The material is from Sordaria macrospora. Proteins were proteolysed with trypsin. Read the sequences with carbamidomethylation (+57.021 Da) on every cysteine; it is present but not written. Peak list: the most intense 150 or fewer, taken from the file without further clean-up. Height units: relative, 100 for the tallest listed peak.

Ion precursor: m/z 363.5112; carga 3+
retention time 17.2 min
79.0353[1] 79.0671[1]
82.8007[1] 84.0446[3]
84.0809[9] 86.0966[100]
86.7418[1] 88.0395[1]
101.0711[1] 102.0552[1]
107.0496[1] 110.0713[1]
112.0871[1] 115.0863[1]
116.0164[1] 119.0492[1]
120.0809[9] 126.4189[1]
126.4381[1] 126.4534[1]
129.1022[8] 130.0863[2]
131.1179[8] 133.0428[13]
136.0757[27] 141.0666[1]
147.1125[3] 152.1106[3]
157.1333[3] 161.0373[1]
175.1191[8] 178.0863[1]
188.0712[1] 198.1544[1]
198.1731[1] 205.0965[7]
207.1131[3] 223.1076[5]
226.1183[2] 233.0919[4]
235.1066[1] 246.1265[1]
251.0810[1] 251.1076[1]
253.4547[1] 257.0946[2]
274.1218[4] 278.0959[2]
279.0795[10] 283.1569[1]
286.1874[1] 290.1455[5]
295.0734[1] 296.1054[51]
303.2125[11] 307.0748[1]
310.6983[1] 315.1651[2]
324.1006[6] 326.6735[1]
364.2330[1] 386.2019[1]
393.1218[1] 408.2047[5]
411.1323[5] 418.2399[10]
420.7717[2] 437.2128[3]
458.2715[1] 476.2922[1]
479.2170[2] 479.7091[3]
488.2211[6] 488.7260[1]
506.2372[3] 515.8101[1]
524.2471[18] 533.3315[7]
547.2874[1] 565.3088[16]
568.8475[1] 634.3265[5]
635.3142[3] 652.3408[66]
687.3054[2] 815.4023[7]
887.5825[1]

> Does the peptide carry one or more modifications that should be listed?
None to report.

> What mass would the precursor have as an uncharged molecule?
1087.512 Da = 3 × (m/z − 1.00728).

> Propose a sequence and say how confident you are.
1. ICYSFDRK 0.99

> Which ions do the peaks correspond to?
84.08 is immonium K-NH3 | 86.10 is immonium L/I | 88.04 is immonium D | 112.09 is immonium R-NH3 | 120.08 is immonium F | 129.10 is y1-H2O | 130.09 is y1-NH3 | 133.04 is immonium C(cam) | 136.08 is immonium Y | 147.11 is y1 | 152.11 is y2++ | 207.11 is internal-SF-CO | 235.11 is internal-SF | 246.13 is a2 | 274.12 is b2 | 283.16 is y4++ | 286.19 is y2-NH3 | 296.11 is internal-CY-CO | 303.21 is y2 | 324.10 is internal-CY | 326.67 is y5++ | 393.12 is internal-CYS-H2O | 408.20 is y6++ | 411.13 is internal-CYS | 418.24 is y3 | 479.22 is y7-H2O++ | 479.71 is y7-NH3++ | 488.22 is y7++ | 488.73 is y7++ M+1 | 506.24 is internal-SFDR | 565.31 is y4 | 634.33 is y5-H2O | 635.31 is y5-NH3 | 652.34 is y5 | 815.40 is y6

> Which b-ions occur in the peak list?
b2.

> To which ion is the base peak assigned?
The m/z 86.0966 peak is immonium L/I, meaning the immonium ion of leucine or isoleucine.

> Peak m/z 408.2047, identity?
At m/z 408.2047: y6++, corresponding to the last 6 residues (YSFDRK), charge 2+.